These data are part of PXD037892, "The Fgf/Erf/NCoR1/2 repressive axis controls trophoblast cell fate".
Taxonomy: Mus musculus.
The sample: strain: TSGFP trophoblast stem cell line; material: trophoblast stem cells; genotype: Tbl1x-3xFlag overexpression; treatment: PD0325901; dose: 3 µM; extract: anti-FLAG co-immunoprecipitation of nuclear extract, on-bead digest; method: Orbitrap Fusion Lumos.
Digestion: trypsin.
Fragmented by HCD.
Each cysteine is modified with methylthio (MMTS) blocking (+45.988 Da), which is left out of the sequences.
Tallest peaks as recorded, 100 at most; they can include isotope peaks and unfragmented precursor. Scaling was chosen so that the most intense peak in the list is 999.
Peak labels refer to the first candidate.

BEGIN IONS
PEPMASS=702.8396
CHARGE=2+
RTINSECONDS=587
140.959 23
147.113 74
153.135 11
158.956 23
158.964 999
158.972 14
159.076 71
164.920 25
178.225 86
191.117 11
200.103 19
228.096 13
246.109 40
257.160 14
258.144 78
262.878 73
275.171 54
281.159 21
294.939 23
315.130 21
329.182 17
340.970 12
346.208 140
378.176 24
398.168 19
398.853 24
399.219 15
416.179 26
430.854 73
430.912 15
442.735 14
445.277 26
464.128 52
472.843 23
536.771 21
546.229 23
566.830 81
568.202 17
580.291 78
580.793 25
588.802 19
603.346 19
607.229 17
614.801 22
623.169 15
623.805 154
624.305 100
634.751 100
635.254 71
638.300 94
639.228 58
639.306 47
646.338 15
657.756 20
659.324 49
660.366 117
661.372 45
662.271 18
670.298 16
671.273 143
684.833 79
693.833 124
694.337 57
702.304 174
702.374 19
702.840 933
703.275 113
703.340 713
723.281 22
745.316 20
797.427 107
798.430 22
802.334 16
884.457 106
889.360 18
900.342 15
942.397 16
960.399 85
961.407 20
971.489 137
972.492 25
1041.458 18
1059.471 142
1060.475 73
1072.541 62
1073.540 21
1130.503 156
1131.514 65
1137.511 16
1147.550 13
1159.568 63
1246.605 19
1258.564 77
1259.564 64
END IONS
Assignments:
m/z 147.113: y(1) +K
m/z 275.171: y(2) +Q
m/z 346.208: y(3) +A
m/z 445.277: y(4) +V
m/z 603.346: y(6) +SA
m/z 660.366: y(7) +G
m/z 797.427: y(8) +H
m/z 399.219: y(8)^2+
m/z 884.457: y(9) +S
m/z 442.735: y(9)^2+
m/z 971.489: y(10) +S
m/z 1072.541: y(11) +T
m/z 536.771: y(11)^2+
m/z 1159.568: y(12) +S
m/z 580.291: y(12)^2+
m/z 1246.605: y(13) +S
m/z 623.805: y(13)^2+
m/z 659.324: y(14)^2+ +A
m/z 159.076: b(2) +SA
m/z 246.109: b(3) +S
m/z 745.316: b(8)
m/z 802.334: b(9) +G
m/z 889.360: b(10) +S
m/z 960.399: b(11) +A
m/z 1059.471: b(12) +V
m/z 1130.503: b(13) +A
m/z 1258.564: b(14) +Q
m/z 257.160: y(2)-H2O
m/z 258.144: y(2)-NH3
m/z 329.182: y(3)-NH3
m/z 614.801: y(13)-H2O^2+
m/z 228.096: b(3)-H2O
m/z 315.130: b(4)-H2O
m/z 416.179: b(5)-H2O
m/z 942.397: b(11)-H2O
m/z 1041.458: b(12)-H2O
m/z 693.833: precursor-H2O^2+
m/z 702.840: precursor^2+
m/z 200.103: int(AQ)
m/z 580.793: y(12)^2+ iso1
m/z 624.305: y(13)^2+ iso1
m/z 661.372: y(7) iso1
m/z 694.337: precursor-H2O^2+ iso1
m/z 703.340: precursor^2+ iso1
m/z 798.430: y(8) iso1
m/z 961.407: b(11) iso1
m/z 972.492: y(10) iso1
m/z 1060.475: b(12) iso1
m/z 1073.540: y(11) iso1
m/z 1131.514: b(13) iso1
m/z 1259.564: b(14) iso1
Top candidate: SASSTSSHGSAVAQK
How sure: confident
Mods: none | Calculated monoisotopic mass: 1403.6641 Da | Share of listed intensity explained: 62% | Protein match: Ankyrin repeat domain-containing protein 11 (Ankrd11, E9Q4F7) | Residues: 519-533 | Taxon: Mus musculus | Neutral mass: 1403.665 Da | Cleavage: one end was not made by the enzyme | Order taken from the database: none